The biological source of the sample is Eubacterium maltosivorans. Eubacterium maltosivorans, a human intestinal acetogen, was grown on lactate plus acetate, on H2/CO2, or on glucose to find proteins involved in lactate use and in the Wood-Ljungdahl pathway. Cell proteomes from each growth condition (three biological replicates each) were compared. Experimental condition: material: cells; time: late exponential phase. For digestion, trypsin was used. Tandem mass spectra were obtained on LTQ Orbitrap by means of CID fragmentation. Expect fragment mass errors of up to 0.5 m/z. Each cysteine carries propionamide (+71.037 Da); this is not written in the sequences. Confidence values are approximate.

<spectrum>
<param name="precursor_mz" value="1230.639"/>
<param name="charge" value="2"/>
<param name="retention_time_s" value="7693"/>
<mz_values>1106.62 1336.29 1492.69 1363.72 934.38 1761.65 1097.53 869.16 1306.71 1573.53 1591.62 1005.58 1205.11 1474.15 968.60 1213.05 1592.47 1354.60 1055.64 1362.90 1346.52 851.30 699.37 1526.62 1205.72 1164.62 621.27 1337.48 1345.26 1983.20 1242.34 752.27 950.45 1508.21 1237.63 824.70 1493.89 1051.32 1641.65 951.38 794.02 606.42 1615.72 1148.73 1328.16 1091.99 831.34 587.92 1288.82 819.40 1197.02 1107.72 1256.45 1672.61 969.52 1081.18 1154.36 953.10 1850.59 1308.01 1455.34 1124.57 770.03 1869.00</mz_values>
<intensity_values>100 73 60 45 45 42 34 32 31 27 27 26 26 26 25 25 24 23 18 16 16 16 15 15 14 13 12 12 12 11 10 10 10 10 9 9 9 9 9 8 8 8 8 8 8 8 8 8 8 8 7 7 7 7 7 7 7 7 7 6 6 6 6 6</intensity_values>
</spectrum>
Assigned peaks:
y7: 819.40
y8: 934.38
y9: 1005.58
y10: 1106.62
y11: 1205.72
y12: 1306.71
y13: 1363.72
y14: 1492.69
y15: 1591.62
y17: 1761.65
b7: 699.37
b9: 869.16
b10: 968.60
b11: 1097.53
b12: 1154.36
b14: 1354.60
b16: 1526.62
b17: 1641.65
b19: 1869.00
b20: 1983.20
y13-17: 1346.52
y16-18: 1672.61
b8-18: 752.27
b9-18: 851.30
b10-18: 950.45
b13-18: 1237.63
b10 13C: 969.52
y10 13C: 1107.72
y15 13C: 1592.47
Likeliest peptide: GSLTQLVAVVEGTVTADQVNEAMK
Confidence: 99%
Also possible: none in contention
Modified residues: none
Elemental formula: C104H178N28O38S
Bonds covered: 12 of 23
Protein match: Glyceraldehyde-3-phosphate dehydrogenase (gap, A0A4P9CD46)
Organism: Eubacterium maltosivorans
Specificity: one end was not made by the enzyme
Residues the ladder does not order: G1-V7, A8-V9, Q18-V19, E21-K24